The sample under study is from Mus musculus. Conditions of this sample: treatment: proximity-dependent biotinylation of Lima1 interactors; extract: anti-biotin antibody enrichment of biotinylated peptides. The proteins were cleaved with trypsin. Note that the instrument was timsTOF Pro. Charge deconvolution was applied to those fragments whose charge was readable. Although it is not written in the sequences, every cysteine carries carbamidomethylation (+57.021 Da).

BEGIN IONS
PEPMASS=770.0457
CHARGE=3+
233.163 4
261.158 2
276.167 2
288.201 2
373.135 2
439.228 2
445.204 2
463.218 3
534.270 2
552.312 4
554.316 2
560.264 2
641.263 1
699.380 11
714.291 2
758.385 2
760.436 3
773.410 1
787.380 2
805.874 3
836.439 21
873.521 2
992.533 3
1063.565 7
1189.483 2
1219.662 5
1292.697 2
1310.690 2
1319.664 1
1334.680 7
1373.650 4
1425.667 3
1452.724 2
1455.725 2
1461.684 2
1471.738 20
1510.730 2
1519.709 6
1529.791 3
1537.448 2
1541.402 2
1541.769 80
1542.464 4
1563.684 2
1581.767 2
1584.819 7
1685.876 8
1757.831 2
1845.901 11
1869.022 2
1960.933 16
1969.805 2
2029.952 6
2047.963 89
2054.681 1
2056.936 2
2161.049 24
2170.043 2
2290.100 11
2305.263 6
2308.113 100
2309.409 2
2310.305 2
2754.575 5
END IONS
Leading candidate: FLSDCTIHDGVAGVHFIYTR, 0.99
Elemental formula: C104H154N28O30S; Mass error: +2.0 ppm; Cleavages seen: 16 of 19; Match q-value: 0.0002; Taxon: Mus musculus; Precursor neutral mass: 2307.115 Da; Cleavage: one end was not made by the enzyme; Order not fixed by the main ion series: G10-V11, G13-V14, T19-R20
Peak labels:
  233.163 a2
  261.158 b2
  276.167 y2
  439.228 y3
  445.204 b4-H2O
  463.218 b4
  552.312 y4
  699.380 y5
  836.439 y6
  992.533 y8
  1063.565 y9
  1219.662 y11
  1334.680 y12
  1471.738 y13
  1584.819 y14
  1685.876 y15
  1845.901 y16
  1960.933 y17
  2029.952 y18-H2O
  2047.963 y18
  2161.049 y19
  2308.113 parent